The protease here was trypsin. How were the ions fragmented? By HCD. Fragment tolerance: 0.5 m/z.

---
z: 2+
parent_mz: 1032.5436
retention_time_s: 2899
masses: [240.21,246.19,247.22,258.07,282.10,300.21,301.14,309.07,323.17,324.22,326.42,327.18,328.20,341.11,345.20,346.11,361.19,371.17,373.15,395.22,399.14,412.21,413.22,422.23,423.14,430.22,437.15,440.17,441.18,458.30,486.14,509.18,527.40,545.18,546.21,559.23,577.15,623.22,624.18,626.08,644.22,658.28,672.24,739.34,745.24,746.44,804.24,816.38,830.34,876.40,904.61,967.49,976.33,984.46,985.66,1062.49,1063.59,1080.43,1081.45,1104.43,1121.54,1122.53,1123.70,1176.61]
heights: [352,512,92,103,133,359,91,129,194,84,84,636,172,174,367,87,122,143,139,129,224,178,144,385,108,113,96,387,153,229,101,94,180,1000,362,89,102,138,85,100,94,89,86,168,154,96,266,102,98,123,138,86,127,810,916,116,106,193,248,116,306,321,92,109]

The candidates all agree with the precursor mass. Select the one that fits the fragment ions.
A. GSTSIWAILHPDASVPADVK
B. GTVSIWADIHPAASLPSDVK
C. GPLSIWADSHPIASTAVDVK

It is B, GTVSIWADIHPAASLPSDVK.

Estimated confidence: 0.99
Peak annotations: 545.18 is y5, 984.46 is y10, 327.18 is b4-H2O, 246.19 is y2, 440.17 is b5-H2O, 345.20 is b4, 546.21 is y5 iso1, 240.21 is b3-H2O, 1121.54 is y11, 458.30 is b5, 1080.43 is b10, 745.24 is y7, 441.18 is b5-H2O iso1, 361.19 is y3, 1062.49 is b10-H2O, 430.22 is a5 or y4-H2O, 258.07 is b3, 816.38 is y8, 830.34 is b8, 644.22 is b6, 658.28 is y6, 967.49 is y10-NH3